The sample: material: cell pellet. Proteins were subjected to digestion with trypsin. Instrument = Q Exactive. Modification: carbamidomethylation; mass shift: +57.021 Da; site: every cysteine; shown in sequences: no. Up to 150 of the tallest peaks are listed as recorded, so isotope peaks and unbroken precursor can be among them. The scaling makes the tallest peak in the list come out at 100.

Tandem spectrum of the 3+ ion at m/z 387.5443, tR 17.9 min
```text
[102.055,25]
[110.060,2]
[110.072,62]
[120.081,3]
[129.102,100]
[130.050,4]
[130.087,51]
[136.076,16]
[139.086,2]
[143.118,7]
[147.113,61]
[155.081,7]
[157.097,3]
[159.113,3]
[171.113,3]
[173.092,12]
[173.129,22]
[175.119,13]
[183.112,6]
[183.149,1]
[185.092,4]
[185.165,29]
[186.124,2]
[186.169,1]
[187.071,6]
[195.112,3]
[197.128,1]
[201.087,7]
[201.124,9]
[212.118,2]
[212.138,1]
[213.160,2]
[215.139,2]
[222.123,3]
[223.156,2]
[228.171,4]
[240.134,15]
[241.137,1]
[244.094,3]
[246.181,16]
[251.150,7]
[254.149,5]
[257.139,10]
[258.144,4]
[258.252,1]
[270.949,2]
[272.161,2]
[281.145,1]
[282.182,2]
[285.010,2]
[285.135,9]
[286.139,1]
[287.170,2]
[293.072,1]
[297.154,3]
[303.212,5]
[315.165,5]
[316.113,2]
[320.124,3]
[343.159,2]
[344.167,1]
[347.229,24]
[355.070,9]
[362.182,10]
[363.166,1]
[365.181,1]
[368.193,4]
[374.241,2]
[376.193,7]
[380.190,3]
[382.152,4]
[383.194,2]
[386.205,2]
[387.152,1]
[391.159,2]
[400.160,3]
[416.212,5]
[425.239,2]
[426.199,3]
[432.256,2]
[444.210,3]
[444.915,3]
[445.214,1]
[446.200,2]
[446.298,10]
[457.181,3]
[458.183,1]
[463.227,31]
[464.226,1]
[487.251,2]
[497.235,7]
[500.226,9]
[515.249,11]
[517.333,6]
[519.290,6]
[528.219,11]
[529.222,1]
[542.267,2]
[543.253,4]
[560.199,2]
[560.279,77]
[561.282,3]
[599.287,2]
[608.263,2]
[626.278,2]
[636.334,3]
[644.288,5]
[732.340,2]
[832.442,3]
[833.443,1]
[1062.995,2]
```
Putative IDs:
1. AEKGEEAVTVK (very high, 99%)
Modifications: none; Molecular formula: C49H85N13O19; Theoretical neutral mass: 1159.6085 Da; Precursor error: +2.2 ppm; Share of listed intensity explained: 43%; Protein: Elongation factor G (fusA, A0A0B7GUM4); Position in protein: 284-294; Neutral mass: 1159.611 Da
What each peak is: 129.102 [y1-H2O] | 147.113 [y1] | 130.087 [y1-NH3] | 102.055 [immonium E] | 347.229 [y3] | 246.181 [y2] | 173.092 [a2] | 515.249 [b5] | 446.298 [y4] | 497.235 [b5-H2O] | 201.087 [b2] | 517.333 [y5] | 254.149 [AVT-H2O internal] | 315.165 [EKG internal] | 644.288 [b6] | 228.171 [y2-H2O] | 368.193 [b4-H2O] | 185.092 [b4-NH3^2] | 832.442 [y8] | 444.210 [EKGE internal] | 297.154 [EKG-H2O internal] | 272.161 [AVT internal] | 626.278 [b6-H2O] | 487.251 [a5] | 316.113 [GEE internal] | 215.139 [y4-NH3^2] | 387.152 [GEEA internal] | 833.443 [y8 isotope] | 445.214 [EKGE internal isotope]
Probable second peptide in the scan: HLEYTSEKR (3+, m/z 388.20): 175.119 [y1] | 251.150 [b2] | 303.212 [y2] | 380.190 [b3] | 432.256 [y3] | 519.290 [y4] | 543.253 [b4]